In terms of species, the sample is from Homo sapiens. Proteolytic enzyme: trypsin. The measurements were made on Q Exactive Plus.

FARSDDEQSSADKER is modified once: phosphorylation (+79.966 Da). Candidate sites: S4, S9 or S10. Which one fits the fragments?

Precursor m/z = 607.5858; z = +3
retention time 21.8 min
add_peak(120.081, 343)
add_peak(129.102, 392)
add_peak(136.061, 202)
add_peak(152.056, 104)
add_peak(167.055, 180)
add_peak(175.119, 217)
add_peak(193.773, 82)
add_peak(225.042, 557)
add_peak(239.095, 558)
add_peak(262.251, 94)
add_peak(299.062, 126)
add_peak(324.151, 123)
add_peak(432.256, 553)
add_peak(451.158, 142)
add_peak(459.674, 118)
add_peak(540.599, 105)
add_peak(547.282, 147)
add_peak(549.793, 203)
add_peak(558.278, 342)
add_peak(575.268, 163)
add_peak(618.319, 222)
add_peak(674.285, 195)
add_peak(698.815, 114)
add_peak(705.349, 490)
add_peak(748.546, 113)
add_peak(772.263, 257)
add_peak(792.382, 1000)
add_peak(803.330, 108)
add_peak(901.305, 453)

There is a fit between b_6+ at 772.263, y_7+ at 792.382 and b_7+ at 901.305 and S4, and none between b_6+ at 772.263, y_7+ at 792.382 and b_7+ at 901.305 and S9. The ion evidence from y_6+ at 705.349, y_7+ at 792.382 and b_7+ at 901.305 matches a modified S4 and not a modification on S10. FARS(ph)DDEQSSADKER, modified at S4.

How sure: 99%
Peak labels:
- F immonium, 120.081
- y_1+, 175.119
- y_3+, 432.256
- b_7++, 451.158
- y_4+, 547.282
- y_5+, 618.319
- b_6-H3PO4+, 674.285
- y_6+, 705.349
- b_6+, 772.263
- y_7+, 792.382
- b_7-H3PO4+, 803.330
- b_7+, 901.305